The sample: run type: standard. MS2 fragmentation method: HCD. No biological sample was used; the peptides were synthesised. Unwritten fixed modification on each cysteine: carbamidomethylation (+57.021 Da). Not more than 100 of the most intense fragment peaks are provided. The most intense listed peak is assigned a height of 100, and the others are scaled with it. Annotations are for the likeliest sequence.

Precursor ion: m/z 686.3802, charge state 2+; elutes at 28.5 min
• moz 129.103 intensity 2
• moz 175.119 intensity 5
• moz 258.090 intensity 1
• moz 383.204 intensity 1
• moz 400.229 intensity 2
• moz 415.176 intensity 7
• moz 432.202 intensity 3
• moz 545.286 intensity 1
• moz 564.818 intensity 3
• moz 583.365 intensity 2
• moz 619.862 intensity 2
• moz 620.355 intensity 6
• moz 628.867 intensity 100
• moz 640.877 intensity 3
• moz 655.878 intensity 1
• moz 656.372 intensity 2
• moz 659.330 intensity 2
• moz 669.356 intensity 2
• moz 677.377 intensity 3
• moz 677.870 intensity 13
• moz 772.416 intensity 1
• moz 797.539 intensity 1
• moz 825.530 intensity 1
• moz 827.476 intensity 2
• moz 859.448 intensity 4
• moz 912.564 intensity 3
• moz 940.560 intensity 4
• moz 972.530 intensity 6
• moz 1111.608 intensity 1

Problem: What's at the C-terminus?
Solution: Arginine [R].

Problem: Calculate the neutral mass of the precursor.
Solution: Subtract 1.00728 from the m/z and multiply the result by 2: 1370.746 Da.

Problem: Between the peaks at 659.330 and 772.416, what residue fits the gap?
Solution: The spacing of 113.086 matches leucine or isoleucine (L/I), whose residue mass is 113.084.

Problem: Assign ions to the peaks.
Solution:
y1 175.119
y3 432.202
y4 545.286
y5 659.330
y6 772.416
y7 859.448
y8 972.530
y9(2+) 564.818
y10(2+) 628.867
b3 400.229
b7 827.476
b8 940.560
y3-NH3 415.176
y9-NH3 1111.608
y10-H2O(2+) 619.862
y10-NH3(2+) 620.355
b3-NH3 383.204
a8 912.564
precursor-H2O(2+) 677.377
precursor-NH3(2+) 677.870
int(PC) 258.090

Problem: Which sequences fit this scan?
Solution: {"DKRLSLNLPCR": "99%"}

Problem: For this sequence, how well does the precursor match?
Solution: Against the calculated m/z of 686.3799, the error is +0.4 ppm.